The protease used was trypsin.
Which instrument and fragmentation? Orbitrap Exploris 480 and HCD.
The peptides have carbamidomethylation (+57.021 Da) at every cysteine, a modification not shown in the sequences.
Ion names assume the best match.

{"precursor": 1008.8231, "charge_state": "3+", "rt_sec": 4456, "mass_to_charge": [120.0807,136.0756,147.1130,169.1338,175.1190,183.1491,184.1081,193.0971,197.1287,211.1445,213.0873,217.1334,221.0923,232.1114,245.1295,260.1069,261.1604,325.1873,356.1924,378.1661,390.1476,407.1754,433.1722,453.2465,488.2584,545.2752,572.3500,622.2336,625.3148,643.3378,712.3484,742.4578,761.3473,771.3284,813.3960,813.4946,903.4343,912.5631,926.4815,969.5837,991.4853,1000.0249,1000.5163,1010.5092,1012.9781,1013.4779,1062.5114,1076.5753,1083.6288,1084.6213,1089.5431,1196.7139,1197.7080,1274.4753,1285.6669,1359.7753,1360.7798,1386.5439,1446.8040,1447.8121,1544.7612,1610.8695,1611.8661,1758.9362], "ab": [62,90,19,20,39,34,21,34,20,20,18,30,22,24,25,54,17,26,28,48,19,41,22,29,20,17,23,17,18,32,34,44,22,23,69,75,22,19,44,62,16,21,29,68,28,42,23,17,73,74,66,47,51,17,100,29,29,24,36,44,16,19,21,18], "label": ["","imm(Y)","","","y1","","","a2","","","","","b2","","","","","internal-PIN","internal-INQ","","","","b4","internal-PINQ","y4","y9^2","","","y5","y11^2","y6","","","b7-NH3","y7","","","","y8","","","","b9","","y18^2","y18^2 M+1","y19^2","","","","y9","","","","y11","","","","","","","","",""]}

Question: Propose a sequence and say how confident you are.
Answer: GYDPINQLVGYLM(ox)SGDPVYITSHNQAR
Confidence in the match: 99%